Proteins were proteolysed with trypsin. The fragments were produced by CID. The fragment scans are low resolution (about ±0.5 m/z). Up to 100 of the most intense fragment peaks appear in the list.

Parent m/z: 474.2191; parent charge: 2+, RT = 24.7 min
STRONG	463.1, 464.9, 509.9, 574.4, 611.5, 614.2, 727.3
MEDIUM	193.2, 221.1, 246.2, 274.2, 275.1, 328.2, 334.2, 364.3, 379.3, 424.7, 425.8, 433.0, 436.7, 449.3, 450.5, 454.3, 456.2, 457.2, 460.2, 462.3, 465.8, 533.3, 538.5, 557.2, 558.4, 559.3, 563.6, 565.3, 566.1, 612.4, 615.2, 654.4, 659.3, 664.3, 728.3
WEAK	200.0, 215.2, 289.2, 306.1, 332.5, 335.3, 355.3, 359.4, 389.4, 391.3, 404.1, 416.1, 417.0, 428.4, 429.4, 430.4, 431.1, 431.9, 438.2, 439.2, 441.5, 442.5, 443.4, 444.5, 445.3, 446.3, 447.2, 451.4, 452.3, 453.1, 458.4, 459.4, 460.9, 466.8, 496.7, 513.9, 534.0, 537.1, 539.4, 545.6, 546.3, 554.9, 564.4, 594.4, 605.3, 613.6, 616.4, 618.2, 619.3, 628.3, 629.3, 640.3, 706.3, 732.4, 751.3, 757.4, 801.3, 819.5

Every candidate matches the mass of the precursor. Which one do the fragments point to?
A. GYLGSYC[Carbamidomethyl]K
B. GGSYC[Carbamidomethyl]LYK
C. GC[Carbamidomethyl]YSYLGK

The answer is A, GYLGSYC[Carbamidomethyl]K. Matched b and y ions per candidate: 9 for A, 3 for B and 2 for C.

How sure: fairly confident
Explained peaks:
557.2 → y4+
614.2 → y5+
727.3 → y6+
364.3 → y6++
221.1 → b2+
334.2 → b3+
391.3 → b4+
801.3 → b7+
289.2 → y2-H2O+
460.2 → b5-H2O+
193.2 → a2+
306.1 → a3+
464.9 → precursor-H2O++
615.2 → y5+ isotope
728.3 → y6+ isotope